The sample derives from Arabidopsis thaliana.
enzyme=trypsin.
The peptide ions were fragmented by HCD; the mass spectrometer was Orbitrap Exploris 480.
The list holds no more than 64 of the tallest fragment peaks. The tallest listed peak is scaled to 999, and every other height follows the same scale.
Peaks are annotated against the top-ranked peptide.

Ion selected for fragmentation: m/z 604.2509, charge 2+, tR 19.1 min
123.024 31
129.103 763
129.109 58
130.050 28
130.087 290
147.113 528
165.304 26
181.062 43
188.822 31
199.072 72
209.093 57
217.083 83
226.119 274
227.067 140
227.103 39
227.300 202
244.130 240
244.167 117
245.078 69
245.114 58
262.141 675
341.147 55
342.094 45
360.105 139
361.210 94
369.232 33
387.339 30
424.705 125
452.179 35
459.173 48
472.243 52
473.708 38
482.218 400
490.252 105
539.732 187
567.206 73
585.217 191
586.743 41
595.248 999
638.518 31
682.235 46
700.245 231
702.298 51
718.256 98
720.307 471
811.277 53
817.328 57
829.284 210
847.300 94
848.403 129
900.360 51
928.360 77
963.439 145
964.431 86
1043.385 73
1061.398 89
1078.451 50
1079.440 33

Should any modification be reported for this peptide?
No, none.

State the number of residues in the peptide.
10 residues in total.

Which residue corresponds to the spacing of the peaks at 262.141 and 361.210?
The residue matching the gap of 99.069 is valine (V), residue mass 99.068.

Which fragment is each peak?
precursor-H2O++: 595.248
y1-H2O: 129.103
y2: 262.141
y1: 147.113
y6: 720.307
y8++: 482.218
y1-NH3: 130.087
y2-H2O: 244.130
b6-H2O: 700.245
b7-H2O: 829.284
b5-H2O: 585.217
y9++: 539.732
b2-H2O: 227.067
b3: 360.105
y7: 848.403
y7++: 424.705
y4: 490.252
b6: 718.256
y3: 361.210
b7: 847.300
b9: 1061.398
a2: 217.083
b8-H2O: 928.360
b9-H2O: 1043.385
b2: 245.078
y2-NH3: 245.114
y4-H2O: 472.243
y6-H2O: 702.298
y9: 1078.451
DDEV internal: 459.173
b3-H2O: 342.094
y8-NH3++: 473.708

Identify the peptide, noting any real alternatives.
EDDKDDEVDK [high]

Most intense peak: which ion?
m/z 595.248 is precursor-H2O++: the whole peptide after loss of water.

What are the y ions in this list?
y1, y2, y3, y4, y6, y7, y8 and y9.